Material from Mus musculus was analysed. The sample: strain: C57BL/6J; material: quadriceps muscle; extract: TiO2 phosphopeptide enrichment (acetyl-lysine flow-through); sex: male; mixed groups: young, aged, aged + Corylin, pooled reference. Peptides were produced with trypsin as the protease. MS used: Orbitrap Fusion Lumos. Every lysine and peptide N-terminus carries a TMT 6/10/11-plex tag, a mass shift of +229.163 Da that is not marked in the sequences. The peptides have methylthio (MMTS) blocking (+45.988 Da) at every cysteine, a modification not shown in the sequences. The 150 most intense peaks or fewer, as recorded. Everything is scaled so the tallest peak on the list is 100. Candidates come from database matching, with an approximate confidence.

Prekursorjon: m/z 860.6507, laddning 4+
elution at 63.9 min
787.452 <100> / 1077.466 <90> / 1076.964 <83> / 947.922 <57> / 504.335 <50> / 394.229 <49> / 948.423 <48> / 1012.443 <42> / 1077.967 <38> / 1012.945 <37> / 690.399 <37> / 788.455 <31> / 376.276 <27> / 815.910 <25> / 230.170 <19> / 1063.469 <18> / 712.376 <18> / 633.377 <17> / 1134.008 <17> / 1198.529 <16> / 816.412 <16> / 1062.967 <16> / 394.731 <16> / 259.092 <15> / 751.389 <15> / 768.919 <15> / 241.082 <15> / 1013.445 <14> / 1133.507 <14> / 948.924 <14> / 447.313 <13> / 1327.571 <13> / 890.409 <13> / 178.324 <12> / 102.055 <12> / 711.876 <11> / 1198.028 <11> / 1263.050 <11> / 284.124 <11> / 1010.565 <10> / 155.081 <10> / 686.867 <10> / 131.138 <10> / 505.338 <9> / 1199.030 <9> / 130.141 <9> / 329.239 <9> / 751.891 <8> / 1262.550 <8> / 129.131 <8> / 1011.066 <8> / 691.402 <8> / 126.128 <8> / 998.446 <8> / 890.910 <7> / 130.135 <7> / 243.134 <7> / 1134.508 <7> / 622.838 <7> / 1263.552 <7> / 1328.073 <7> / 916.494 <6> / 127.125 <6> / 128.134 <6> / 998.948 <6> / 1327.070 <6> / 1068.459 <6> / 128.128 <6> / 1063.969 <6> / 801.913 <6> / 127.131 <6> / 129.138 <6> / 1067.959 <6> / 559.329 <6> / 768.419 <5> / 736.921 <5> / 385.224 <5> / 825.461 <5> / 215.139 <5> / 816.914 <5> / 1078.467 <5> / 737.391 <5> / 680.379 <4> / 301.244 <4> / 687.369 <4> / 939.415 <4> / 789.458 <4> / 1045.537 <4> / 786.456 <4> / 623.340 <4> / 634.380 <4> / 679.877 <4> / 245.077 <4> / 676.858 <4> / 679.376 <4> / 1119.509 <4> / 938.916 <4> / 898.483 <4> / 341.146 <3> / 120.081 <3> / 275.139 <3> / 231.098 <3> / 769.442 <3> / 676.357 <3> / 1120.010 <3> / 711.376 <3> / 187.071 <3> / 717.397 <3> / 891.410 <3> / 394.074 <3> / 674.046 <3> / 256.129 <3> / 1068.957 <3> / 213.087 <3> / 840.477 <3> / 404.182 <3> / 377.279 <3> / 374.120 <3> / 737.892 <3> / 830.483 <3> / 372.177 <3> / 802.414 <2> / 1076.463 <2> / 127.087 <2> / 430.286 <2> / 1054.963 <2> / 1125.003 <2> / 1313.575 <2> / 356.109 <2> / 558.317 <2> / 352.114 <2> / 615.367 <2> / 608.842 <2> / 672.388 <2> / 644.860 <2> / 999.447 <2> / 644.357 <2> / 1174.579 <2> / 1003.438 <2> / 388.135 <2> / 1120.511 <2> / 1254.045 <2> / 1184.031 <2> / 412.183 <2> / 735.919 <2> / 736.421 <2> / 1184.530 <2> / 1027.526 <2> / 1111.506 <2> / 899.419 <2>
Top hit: VTEGTIREEQEECDEELEEEPGQ[Deamidated]GAK
ID confidence: 0.99
Calculated monoisotopic mass: 3438.5696 Da
Error: +1.2 ppm
Explained intensity: 84%
Cleavages seen: 23 of 25
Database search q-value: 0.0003
Protein match: Band 4.1-like protein 2 (Epb41l2, O70318)
Location: 744-769
Organism: Mus musculus
Precursor neutral mass: 3438.574 Da
Order not fixed by the main ion series: G4-T5, R7-E8
Peak labels: 102.055: immonium E, 126.128: tag reporter, 127.087: int. PG-CO, 127.125: tag reporter, 127.131: tag reporter, 128.128: tag reporter, 128.134: tag reporter, 129.131: tag reporter, 129.138: tag reporter, 130.135: tag reporter, 130.141: tag reporter, 131.138: tag reporter, 155.081: int. PG, 187.071: int. EG, 213.087: int. TE-H2O, 215.139: int. TI, 230.170: whole tag, 231.098: int. TE, 241.082: int. EE-H2O, 243.134: int. EL, 245.077: int. DE, 259.092: int. EE, 284.124: int. EPG, 301.244: a1, 329.239: b1, 341.146: int. PGQ[Deamidated]G, 356.109: int. DEE-H2O, 372.177: int. EEL, 374.120: int. DEE, 376.276: y1, 377.279: y1 iso1, 388.135: int. EEE, 394.074: int. ECD, 394.229: y6 2+, 394.731: y6 2+ iso1, 412.183: int. PGQ[Deamidated]GA, 430.286: b2, 447.313: y2, 504.335: y3, 505.338: y3 iso1, 558.317: b8 2+, 559.329: b3, 615.367: y4-H2O, 622.838: b9 2+, 623.340: b9 2+ iso1, 633.377: y4, 634.380: y4 iso1, 686.867: b10 2+, 687.369: b10 2+ iso1, 690.399: y5, 691.402: y5 iso1, 717.397: b5, 751.389: b11 2+, 751.891: b11 2+ iso1, 787.452: y6, 788.455: y6 iso1, 789.458: y6 iso2, 815.910: b12 2+, 816.412: b12 2+ iso1, 816.914: b12 2+ iso2, 830.483: b6, 890.409: b13 2+, 890.910: b13 2+ iso1, 891.410: b13 2+ iso2, 898.483: y7-H2O, 916.494: y7, 938.916: b14-H2O 2+, 939.415: b14-H2O 2+ iso1, 947.922: b14 2+, 948.423: b14 2+ iso1, 948.924: b14 2+ iso2, 1003.438: b15-H2O 2+, 1012.443: b15 2+, 1012.945: b15 2+ iso1, 1013.445: b15 2+ iso2, 1027.526: y8-H2O, 1045.537: y8, 1067.959: b16-H2O 2+, 1068.459: b16-H2O 2+ iso1, 1068.957: b16-H2O 2+ iso2, 1076.964: b16 2+, 1077.466: b16 2+ iso1, 1077.967: b16 2+ iso2, 1078.467: b16 2+ iso3, 1125.003: b17-NH3 2+, 1133.507: b17 2+, 1134.008: b17 2+ iso1, 1134.508: b17 2+ iso2, 1174.579: y9, 1198.028: b18 2+, 1198.529: b18 2+ iso1, 1199.030: b18 2+ iso2, 1254.045: b19-NH3 2+, 1262.550: b19 2+, 1263.050: b19 2+ iso1, 1263.552: b19 2+ iso2, 1327.070: b20 2+, 1327.571: b20 2+ iso1, 1328.073: b20 2+ iso2